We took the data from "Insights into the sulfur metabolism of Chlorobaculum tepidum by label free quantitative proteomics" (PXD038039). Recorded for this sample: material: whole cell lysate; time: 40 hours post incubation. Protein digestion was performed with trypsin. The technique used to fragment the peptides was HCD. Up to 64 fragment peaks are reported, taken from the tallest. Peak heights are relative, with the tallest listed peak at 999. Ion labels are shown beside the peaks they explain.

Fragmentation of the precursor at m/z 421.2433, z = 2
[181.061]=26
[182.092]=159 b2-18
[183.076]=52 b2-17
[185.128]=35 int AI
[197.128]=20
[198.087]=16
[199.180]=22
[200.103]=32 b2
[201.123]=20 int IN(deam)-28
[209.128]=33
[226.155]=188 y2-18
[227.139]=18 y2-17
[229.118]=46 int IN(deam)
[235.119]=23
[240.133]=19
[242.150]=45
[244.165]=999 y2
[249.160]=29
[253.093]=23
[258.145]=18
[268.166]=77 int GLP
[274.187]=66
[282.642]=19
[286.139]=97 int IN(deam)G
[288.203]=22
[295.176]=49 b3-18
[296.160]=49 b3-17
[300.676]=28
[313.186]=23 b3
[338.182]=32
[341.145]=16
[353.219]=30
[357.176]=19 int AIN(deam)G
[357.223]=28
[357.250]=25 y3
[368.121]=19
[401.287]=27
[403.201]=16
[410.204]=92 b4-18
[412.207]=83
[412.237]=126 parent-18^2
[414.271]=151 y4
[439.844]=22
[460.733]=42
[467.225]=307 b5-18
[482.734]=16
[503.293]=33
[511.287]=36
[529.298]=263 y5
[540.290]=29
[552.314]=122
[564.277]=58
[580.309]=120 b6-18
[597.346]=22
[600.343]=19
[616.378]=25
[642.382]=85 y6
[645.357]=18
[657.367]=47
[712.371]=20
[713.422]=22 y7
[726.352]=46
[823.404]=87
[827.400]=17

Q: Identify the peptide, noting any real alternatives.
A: QAIN(deam)GLPK
Confidence: firm, 99%

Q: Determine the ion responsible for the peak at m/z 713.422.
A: The peak at m/z 713.422 belongs to y7, i.e. the last 7 residues (AINGLPK), charge 1+.